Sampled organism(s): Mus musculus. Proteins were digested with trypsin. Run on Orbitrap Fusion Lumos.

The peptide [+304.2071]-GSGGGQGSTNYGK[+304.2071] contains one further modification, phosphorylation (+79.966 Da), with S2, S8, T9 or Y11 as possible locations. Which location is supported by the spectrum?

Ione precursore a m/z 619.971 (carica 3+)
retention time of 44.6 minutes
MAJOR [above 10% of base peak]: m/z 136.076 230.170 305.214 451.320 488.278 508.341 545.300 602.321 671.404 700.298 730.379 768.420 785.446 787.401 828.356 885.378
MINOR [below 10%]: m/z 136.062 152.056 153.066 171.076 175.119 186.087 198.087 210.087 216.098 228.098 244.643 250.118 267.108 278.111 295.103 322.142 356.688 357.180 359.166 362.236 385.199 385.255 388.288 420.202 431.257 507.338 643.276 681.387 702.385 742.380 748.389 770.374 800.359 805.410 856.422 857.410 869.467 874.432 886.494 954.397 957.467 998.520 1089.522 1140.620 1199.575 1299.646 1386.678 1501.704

The modification sits at S2, so the peptide is [+304.2071]-GS[+79.9663]GGGQGSTNYGK[+304.2071]. Fits S2, not S8: b5 at 700.298, b6 at 828.356 and b7 at 885.378. Ion(s) b5 at 700.298, b6 at 828.356 and b7 at 885.378: match for S2, no match for T9. The site that agrees with y3 at 671.404, y4 at 785.446 and b7 at 885.378 is S2 and not Y11.

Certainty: 99%
Fragment ions: {"451.32": "y1", "508.34": "y2", "671.40": "y3", "785.45": "y4", "886.49": "y5", "362.24": "b1", "643.28": "b4", "700.30": "b5", "828.36": "b6", "885.38": "b7", "768.42": "y4-NH3", "869.47": "y5-NH3", "431.26": "b2-H3PO4", "488.28": "b3-H3PO4", "545.30": "b4-H3PO4", "602.32": "b5-H3PO4", "730.38": "b6-H3PO4", "787.40": "b7-H3PO4", "874.43": "b8-H3PO4", "954.40": "b8-H2O", "1089.52": "b10-H3PO4", "800.36": "a6", "186.09": "GQ internal", "198.09": "TN-H2O internal", "216.10": "TN internal", "250.12": "NY-CO internal", "278.11": "NY internal", "136.08": "immonium Y", "305.21": "tag ion"}